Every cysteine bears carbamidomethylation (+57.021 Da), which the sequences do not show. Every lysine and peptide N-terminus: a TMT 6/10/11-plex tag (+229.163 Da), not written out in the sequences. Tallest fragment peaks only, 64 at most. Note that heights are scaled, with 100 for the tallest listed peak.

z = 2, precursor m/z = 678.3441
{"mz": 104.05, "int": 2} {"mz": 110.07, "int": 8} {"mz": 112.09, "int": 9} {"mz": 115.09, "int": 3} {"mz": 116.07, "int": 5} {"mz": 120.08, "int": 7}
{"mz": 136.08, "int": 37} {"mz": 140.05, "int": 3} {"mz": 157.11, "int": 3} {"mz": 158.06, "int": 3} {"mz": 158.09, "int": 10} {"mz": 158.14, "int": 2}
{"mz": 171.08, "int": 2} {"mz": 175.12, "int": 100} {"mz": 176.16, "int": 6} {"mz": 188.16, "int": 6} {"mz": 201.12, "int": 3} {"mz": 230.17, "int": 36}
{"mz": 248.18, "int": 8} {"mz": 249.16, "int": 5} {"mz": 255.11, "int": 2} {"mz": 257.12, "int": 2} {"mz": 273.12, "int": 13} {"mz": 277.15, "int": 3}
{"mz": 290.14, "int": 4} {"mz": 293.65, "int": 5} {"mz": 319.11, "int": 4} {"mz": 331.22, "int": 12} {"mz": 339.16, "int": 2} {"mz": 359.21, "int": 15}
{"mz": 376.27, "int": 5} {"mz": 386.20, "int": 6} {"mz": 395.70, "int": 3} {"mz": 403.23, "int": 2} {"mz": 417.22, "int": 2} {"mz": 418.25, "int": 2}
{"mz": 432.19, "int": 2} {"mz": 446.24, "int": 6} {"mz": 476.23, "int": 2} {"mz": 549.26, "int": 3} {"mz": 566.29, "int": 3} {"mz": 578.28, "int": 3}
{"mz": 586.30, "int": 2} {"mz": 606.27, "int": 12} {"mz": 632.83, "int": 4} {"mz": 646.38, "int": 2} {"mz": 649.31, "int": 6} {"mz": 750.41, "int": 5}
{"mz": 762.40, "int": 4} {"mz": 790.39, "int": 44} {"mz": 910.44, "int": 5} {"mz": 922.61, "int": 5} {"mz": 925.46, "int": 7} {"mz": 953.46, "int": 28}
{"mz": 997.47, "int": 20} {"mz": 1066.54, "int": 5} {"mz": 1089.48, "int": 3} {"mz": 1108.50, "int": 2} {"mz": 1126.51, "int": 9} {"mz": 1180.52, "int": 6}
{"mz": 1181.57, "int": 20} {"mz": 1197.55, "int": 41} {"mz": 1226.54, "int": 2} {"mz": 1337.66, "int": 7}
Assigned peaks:
* 175.12 = y1 +R
* 290.14 = y2 +D
* 403.23 = y3 +L
* 566.29 = y4 +Y
* 750.41 = y6 +AL
* 910.44 = y7 +C
* 997.47 = y8 +S
* 359.21 = b1 +E
* 446.24 = b2 +S
* 606.27 = b3 +C
* 790.39 = b5 +AL
* 953.46 = b6 +Y
* 1066.54 = b7 +L
* 1181.57 = b8 +D
* 157.11 = y1-H2O
* 158.09 = y1-NH3
* 273.12 = y2-NH3
* 386.20 = y3-NH3
* 549.26 = y4-NH3
* 331.22 = a1
* 418.25 = a2
* 578.28 = a3
* 762.40 = a5
* 925.46 = a6
* 249.16 = int. LY-CO
* 277.15 = int. LY
* 319.11 = int. SCA
* 432.19 = int. SCAL
* 112.09 = immonium R-NH3
* 136.08 = immonium Y
* 230.17 = cleaved tag
Putative IDs:
* ESCALYLDR 0.99
Modified residues: only the fixed ones; Elemental formula: C55[13C]4H95N14[15N]O19S; Calculated monoisotopic mass: 1354.6754 Da; Explained intensity: 72%; Backbone bonds with an ion: 7 of 8; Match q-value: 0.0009; From protein: Translocation protein SEC62 (NEMVEDRAFT_v1g159983, A7RL65); Location: 82-90; Organism: Nematostella vectensis; Residues whose order the peaks leave open: A4-L5

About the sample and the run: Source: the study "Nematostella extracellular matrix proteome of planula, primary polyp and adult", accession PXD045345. The sample was prepared from Nematostella vectensis. The sample: material: decellularized mesoglea (extracellular matrix). Protein cleavage by trypsin. Acquired on Q Exactive.